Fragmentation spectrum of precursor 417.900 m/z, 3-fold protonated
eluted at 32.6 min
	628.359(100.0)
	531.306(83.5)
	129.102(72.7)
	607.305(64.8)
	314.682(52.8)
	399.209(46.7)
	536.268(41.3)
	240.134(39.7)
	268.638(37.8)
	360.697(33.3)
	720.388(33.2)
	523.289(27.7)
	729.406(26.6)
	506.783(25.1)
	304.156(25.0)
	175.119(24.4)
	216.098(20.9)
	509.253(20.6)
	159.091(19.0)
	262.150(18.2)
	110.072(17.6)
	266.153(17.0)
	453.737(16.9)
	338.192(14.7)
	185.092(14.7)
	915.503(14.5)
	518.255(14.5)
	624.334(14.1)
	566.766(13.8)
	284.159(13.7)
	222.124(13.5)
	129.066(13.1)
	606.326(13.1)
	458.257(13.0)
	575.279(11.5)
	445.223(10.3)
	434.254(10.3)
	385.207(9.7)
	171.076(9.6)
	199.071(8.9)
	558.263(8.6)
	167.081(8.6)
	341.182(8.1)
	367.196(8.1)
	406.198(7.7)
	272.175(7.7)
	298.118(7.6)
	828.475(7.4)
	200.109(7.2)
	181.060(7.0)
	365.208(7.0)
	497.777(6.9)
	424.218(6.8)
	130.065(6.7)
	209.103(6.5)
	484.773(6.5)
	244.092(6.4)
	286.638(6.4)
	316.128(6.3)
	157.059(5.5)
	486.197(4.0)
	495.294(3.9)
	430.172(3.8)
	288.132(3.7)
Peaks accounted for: 175.119 is y1 | 434.254 is y3 | 531.306 is y4 | 628.359 is y5 | 314.682 is y5(2+) | 729.406 is y6 | 365.208 is y6(2+) | 828.475 is y7 | 915.503 is y8 | 458.257 is y8(2+) | 506.783 is y9(2+) | 338.192 is y9(3+) | 240.134 is b2 | 424.218 is b4 | 523.289 is b5 | 262.150 is b5(2+) | 624.334 is b6 | 497.777 is y9-H2O(2+) | 222.124 is b2-H2O | 606.326 is b6-H2O | 607.305 is b6-NH3 | 304.156 is b6-NH3(2+) | 495.294 is a5 | 167.081 is int. PS-H2O | 185.092 is int. PS | 284.159 is int. PSV | 385.207 is int. PSVT
Likeliest peptide: [-17.0265]-QKPSVTPPMKR (99%)
Formula: C55H94N16O15S
Monoisotopic mass: 1250.6805 Da
Matched intensity: 53%
Bonds covered: 8 of 10
Organism: Homo sapiens

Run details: The sample was prepared from Homo sapiens. Proteolysis: trypsin. Ions fragmented via HCD.